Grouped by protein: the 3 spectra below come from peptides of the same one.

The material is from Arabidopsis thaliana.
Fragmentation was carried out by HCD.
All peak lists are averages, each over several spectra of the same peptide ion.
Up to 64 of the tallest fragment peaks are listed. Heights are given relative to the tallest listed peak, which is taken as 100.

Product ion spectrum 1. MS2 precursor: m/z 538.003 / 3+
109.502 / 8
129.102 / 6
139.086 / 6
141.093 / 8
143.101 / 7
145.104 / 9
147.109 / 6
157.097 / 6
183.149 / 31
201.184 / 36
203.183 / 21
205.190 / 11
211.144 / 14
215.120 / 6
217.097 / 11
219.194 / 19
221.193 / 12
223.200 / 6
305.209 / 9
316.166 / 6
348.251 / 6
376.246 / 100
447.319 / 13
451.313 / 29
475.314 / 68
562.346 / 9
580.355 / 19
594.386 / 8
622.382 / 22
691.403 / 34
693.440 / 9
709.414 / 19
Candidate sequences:
#1 (itraq8)-AVFSPLIEK(itraq8) | 0.99
Peak annotations:
451.313  y1
580.355  y2
693.440  y3
376.246  b1
475.314  b2
622.382  b3
709.414  b4
562.346  y2-H2O
691.403  b4-H2O
348.251  a1
447.319  a2
594.386  a3
183.149  internal PL-CO
211.144  internal PL
305.209  intact tag

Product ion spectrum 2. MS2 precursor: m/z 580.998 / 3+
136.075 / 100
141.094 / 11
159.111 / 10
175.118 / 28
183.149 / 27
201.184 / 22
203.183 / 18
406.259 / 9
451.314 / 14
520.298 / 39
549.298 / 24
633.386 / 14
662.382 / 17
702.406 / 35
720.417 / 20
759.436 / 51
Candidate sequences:
#1 (itraq8)-TGGISVYPLTSSVR | 0.99
Peak annotations:
175.118  y1
549.298  y5
662.382  y6
759.436  y7
406.259  b1
520.298  b3
633.386  b4
720.417  b5
702.406  b5-H2O
136.075  imm(Y)

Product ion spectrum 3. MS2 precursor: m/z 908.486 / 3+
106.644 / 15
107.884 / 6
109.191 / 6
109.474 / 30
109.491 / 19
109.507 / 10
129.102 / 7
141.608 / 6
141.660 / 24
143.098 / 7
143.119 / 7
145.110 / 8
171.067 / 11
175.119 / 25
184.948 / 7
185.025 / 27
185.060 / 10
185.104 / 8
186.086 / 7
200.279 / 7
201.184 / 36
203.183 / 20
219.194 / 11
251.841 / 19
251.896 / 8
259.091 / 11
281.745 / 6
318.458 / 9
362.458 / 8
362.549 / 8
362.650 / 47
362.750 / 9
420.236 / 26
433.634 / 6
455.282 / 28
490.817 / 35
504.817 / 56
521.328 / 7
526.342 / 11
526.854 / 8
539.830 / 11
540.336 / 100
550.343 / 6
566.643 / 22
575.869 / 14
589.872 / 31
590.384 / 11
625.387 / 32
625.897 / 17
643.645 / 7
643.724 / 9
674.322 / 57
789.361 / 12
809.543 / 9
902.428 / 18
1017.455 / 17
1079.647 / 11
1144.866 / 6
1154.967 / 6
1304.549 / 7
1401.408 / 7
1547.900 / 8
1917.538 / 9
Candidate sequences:
#1 (itraq8)-DK(itraq8)GVAVAVASAEDIDAANNER | 0.99
Peak annotations:
175.119  y1
674.322  y6
789.361  y7
902.428  y8
1017.455  y9
1304.549  y12
420.236  b1
455.282  b3^2
504.817  b4^2
1079.647  b5
540.336  b5^2
589.872  b6^2
625.387  b7^2
186.086  internal AN
625.897  b7^2 iso1

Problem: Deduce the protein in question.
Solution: Presequence protease 1, chloroplastic/mitochondrial (PREP1, Q9LJL3).

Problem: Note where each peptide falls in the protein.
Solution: AVFSPLIEK (545-553), TGGISVYPLTSSVR (707-720), DKGVAVAVASAEDIDAANNER (1050-1070).

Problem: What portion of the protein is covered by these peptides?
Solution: Of the 1080 residues in the protein, the peptides cover 44, or 4%.